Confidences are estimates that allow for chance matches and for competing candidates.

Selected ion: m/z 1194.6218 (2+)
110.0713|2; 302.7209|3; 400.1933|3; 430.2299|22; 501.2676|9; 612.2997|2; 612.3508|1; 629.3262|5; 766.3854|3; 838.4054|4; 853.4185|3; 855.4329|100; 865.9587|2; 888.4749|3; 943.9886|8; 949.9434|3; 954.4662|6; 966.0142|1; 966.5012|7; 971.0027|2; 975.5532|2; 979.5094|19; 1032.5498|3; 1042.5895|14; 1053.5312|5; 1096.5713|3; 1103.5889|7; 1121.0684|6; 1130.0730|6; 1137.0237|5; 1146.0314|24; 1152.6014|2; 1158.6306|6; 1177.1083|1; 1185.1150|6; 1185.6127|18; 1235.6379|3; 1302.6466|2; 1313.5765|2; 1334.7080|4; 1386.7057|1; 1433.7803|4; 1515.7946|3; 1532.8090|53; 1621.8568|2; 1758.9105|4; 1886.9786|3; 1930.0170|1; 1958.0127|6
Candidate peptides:
1. NILDRQDPPSVVVTSHQAPGEK picked at isotope +1 [90%]
Intensity explained: 78%; Organism: Homo sapiens; Neutral mass: 2387.229 Da (M+1 peak); Stretches of unproven order: N1-D4, Q6-D7, P8-V11, P19-E21
Peak annotations: imm(H) 110.07 | DRQ internal 400.19 | y4 430.23 | y5 501.27 | y6-NH3 612.30 | b5 612.35 | y6 629.33 | y7 766.39 | b7-NH3 838.41 | y8 853.42 | b7 855.43 | b17^2 943.99 | y9 954.47 | y18^2 966.50 | b18-NH3^2 971.00 | b18^2 979.51 | y10 1053.53 | b21^2 1121.07 | y11 1152.60 | prec-H2O^2 1185.12 | prec-NH3^2 1185.61 | b11 1235.64 | b12 1334.71 | b13 1433.78 | y15-NH3 1515.79 | y15 1532.81 | b15 1621.86 | b16 1758.91 | b17 1886.98 | a18 1930.02 | b18 1958.01

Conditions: Sample species: Homo sapiens. The peptides come from proteins digested with trypsin. Precursor fragmentation: HCD.